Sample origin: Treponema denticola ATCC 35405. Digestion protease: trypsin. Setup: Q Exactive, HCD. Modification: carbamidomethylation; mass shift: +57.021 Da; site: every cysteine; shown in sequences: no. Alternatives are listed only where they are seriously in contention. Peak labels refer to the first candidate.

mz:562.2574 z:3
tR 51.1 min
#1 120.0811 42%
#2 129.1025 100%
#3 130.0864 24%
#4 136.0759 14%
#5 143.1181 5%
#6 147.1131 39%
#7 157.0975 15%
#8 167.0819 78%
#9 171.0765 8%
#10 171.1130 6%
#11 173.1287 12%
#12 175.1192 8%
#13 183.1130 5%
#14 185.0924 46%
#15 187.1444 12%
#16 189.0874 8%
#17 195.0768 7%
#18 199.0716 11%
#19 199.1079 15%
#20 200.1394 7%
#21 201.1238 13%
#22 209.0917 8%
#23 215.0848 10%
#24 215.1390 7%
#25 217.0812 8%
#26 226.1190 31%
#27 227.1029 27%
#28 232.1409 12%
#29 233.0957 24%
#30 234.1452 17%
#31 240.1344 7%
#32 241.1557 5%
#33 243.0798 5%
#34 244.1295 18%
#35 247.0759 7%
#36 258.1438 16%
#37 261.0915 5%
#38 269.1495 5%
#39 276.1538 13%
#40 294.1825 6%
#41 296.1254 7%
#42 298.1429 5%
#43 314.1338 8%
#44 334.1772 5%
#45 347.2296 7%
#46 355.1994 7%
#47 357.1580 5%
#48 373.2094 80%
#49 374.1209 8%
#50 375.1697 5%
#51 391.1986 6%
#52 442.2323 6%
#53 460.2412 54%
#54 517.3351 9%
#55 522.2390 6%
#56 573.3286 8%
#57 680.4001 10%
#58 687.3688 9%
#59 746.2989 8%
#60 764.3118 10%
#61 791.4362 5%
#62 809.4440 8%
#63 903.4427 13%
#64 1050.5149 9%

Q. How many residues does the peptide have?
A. 14 residues in total.

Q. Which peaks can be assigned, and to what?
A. 147.1131 = y1, 276.1538 = y2, 373.2094 = y3, 460.2412 = y4, 573.3286 = y5, 687.3688 = y6, 903.4427 = y8, 1050.5149 = y9, 261.0915 = b2, 129.1025 = y1-H2O, 130.0864 = y1-NH3, 258.1438 = y2-H2O, 355.1994 = y3-H2O, 442.2323 = y4-H2O, 243.0798 = b2-H2O, 374.1209 = b3-H2O, 764.3118 = b6-H2O, 233.0957 = a2, 296.1254 = int SPE-H2O, 314.1338 = int SPE, 375.1697 = int MDK, 391.1986 = int DKF, 522.2390 = int MDKF, 120.0811 = immonium F

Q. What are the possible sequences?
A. EMMDKFSENISPEK [high]
Further peaks fit a co-eluting peptide: ESVEYGLISK (2+, m/z 562.80): 217.0812 = b2, 234.1452 = y2, 347.2296 = y3, 517.3351 = y5, 680.4001 = y6, 809.4440 = y7